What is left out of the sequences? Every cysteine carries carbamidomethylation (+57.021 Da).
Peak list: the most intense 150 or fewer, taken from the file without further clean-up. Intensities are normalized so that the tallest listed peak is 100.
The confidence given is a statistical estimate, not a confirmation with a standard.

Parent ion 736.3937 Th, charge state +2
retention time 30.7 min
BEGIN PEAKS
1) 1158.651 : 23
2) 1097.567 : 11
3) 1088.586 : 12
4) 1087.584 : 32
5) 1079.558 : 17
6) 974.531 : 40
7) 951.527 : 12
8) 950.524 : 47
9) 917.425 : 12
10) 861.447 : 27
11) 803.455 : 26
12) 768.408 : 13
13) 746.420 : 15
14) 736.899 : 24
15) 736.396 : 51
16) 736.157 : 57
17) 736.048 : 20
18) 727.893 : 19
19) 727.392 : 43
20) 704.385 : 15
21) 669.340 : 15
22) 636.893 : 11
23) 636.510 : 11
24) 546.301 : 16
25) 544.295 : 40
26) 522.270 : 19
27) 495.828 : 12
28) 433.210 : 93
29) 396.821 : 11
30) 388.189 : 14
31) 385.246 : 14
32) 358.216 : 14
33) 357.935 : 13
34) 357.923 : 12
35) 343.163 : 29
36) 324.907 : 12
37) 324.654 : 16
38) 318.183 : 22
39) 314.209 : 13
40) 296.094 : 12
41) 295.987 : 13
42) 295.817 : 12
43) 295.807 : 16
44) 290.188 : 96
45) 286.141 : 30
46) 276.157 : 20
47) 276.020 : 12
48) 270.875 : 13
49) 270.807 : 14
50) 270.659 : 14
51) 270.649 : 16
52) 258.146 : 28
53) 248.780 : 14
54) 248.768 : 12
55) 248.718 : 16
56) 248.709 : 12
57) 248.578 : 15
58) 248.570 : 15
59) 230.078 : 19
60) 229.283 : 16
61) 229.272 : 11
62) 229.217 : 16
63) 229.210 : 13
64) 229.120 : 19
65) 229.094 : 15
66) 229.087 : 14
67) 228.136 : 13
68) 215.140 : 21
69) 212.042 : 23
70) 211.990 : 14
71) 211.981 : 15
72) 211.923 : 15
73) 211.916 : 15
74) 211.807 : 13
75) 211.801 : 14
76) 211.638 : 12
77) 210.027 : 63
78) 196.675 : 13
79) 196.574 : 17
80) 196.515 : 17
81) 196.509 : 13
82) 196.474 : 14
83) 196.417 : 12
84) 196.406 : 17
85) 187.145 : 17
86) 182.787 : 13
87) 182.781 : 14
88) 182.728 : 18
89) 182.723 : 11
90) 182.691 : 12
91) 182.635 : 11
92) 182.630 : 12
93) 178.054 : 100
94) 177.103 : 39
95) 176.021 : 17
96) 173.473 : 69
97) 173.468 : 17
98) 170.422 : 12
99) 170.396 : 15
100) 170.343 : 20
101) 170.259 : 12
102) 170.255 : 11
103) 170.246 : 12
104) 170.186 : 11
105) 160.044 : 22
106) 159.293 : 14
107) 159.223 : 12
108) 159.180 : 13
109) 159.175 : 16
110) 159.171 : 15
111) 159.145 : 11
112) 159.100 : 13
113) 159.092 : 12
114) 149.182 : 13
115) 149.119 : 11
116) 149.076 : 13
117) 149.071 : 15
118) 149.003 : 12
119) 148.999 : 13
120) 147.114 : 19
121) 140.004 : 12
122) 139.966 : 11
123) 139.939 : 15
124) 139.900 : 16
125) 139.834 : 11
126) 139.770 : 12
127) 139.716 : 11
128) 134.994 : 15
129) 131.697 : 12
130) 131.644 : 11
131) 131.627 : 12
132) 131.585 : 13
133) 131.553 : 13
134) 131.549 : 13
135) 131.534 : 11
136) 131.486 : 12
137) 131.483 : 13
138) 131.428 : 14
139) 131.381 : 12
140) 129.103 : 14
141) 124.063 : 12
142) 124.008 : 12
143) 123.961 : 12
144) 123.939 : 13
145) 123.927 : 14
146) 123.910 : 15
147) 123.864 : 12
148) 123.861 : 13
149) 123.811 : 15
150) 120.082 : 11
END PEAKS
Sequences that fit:
* EGVVHFVVETVEK (near certain)
Modified residues: none | Molecular formula: C67H106N16O21 | Mass error: +0.7 ppm | Neutral mass: 1470.773 Da | Order not fixed by the main ion series: E1-V3, V8-T10
What each peak is:
147.114,y1
276.157,y2
704.385,y6
803.455,y7
950.524,y8
1087.584,y9
544.295,y9(2+)
286.141,b3
522.270,b5
669.340,b6
768.408,b7
1097.567,b10
129.103,y1-H2O
1079.558,b10-H2O
258.146,a3
727.392,prec-H2O(2+)
736.396,prec(2+)
120.082,Imm-F
727.893,prec-H2O(2+)+i
736.899,prec(2+)+i
951.527,y8+i
1088.586,y9+i

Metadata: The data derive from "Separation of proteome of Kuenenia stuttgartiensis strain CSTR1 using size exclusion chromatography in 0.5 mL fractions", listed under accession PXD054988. Species of origin: Candidatus Kuenenia stuttgartensis. Sample details: run type: fraction series; strain: CSTR1; material: cell extract; extract: size exclusion fraction F17 (0.5 mL); fraction: F17. Protease used: trypsin. MS instrument: Orbitrap Fusion | fragmentation: HCD.